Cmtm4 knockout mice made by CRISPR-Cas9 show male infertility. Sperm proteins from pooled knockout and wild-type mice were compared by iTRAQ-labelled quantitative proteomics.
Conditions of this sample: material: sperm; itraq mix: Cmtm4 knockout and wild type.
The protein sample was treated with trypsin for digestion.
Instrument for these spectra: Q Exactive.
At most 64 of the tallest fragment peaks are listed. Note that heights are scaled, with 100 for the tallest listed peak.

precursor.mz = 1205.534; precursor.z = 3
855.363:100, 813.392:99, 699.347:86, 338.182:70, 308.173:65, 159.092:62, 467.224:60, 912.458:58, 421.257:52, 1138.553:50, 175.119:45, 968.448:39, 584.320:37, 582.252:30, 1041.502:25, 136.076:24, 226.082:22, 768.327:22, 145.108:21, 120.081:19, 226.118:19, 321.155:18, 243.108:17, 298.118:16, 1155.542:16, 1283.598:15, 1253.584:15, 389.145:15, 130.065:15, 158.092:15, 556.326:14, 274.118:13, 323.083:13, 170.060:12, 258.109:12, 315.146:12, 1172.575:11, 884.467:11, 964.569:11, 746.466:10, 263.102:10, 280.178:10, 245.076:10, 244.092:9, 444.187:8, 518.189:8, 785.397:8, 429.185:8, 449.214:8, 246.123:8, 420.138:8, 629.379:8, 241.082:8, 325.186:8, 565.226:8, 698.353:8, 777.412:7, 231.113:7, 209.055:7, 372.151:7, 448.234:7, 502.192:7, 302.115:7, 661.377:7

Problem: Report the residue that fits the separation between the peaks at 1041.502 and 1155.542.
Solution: The spacing of 114.040 matches asparagine (N), whose residue mass is 114.043.

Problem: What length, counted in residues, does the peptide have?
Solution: 27 residues long.

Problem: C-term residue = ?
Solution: Arginine (R)

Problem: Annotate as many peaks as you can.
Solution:
imm F	120.081
imm Y	136.076
cleaved tag	145.108
y1-NH3+	158.092
imm W	159.092
y1+	175.119
internal EN-H2O	226.082
internal NQ	243.108
internal EN	244.092
internal DE	245.076
internal SW-CO	246.123
internal QE	258.109
internal FD	263.102
internal SW	274.118
a1+	280.178
internal WD	302.115
b1+	308.173
internal QW	315.146
y2-NH3+	321.155
y2+	338.182
internal ENQ	372.151
internal SWD	389.145
b2+	421.257
internal NQW	429.185
internal WQE	444.187
y3-H2O+	449.214
y3+	467.224
internal SWDE	518.189
a3+	556.326
y4-NH3+	565.226
y4+	582.252
b3+	584.320
b4+	699.347
y5+	768.327
a5+	785.397
b5+	813.392
y6+	855.363
a6+	884.467
b6+	912.458
y7+	968.448
b7+	1041.502
y9+	1138.553
b8+	1155.542
y10+	1253.584
b9+	1283.598

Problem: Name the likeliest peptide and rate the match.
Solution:
1. [iTRAQ4plex]-YIYDNVENQWQEFDMNQDGLISWDEYR: 99%

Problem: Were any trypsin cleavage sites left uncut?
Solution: Missed sites: 0.

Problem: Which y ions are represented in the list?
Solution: y1, y2, y3, y4, y5, y6, y7, y9 and y10.

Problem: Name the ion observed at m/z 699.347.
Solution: The signal at m/z 699.347 corresponds to b4+, namely the first 4 residues (YIYD), charge 1+.